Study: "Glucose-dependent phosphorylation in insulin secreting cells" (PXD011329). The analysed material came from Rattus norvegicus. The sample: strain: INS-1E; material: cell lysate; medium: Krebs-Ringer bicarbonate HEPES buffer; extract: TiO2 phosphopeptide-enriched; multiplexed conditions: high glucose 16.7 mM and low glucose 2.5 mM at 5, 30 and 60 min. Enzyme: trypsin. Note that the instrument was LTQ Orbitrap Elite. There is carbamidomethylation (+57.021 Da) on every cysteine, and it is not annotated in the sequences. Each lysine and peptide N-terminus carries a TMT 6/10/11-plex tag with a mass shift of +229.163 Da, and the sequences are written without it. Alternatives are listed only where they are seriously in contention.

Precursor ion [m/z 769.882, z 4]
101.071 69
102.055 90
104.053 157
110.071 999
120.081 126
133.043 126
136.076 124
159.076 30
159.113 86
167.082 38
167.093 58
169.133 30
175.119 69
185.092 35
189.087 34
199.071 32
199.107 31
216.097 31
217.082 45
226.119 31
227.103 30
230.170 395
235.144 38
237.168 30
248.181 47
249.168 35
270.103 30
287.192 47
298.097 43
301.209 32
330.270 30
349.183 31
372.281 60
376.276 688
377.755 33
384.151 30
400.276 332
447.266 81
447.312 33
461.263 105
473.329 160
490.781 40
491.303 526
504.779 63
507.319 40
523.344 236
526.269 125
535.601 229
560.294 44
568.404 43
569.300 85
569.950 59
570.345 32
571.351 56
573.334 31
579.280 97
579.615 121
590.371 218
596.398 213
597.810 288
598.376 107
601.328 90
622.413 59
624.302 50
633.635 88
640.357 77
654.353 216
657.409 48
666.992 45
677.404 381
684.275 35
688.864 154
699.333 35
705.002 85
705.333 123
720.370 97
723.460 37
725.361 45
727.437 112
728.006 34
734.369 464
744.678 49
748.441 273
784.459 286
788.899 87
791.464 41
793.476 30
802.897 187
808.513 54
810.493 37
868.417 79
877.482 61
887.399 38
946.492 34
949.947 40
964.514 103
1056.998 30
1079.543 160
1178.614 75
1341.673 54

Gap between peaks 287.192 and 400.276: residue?
Between the peaks lies a gap of 113.084, matching leucine or isoleucine (L/I), for which the residue mass is 113.084.

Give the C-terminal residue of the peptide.
K = lysine.

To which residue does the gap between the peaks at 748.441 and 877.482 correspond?
The gap is 129.041, which matches glutamate (E), residue mass 129.043.

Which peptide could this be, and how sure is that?
GIPVMGHSEGICHMYVDSEASVDK
ID confidence: 99%
Also possible: none in contention

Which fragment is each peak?
110.071: imm H
376.276: y1
491.303: y2
734.369: b12++
230.170: tag ion
677.404: y4
400.276: b2
597.810: b10++
784.459: b6
748.441: y5
535.601: b13+++
590.371: y3
654.353: b11++
596.398: b4
802.897: b13++
1079.543: y8
104.053: imm M
133.043: imm C(cam)
136.076: imm Y
705.333: b17+++ M+1
579.615: b14+++ M+1
727.437: b5
461.263: b7++
964.514: y7
579.280: b14+++
102.055: imm E
633.635: b15+++
569.300: b9++
705.002: b17+++
868.417: b14++
1178.614: y9
504.779: b8++
877.482: y6
372.281: a2
1341.673: y10
287.192: b1
725.361: b12-H2O++
217.082: internal-SE
560.294: b9-H2O++
298.097: internal-CH
568.404: a4
949.947: b15++
189.087: internal-SE-CO
199.071: internal-SE-H2O
270.103: internal-CH-CO
1056.998: b17++
159.076: internal-AS

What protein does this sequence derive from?
Delta-1-pyrroline-5-carboxylate synthase (Aldh18a1, A0A8I6AAN3), residues 573 to 596.

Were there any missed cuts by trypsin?
The peptide contains none.

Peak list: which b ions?
b1, b2, b4, b5, b6, b7, b8, b9, b10, b11, b12, b13, b14, b15 and b17.

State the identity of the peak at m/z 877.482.
m/z 877.482 corresponds to y6, i.e. the last 6 residues (EASVDK), charge 1+.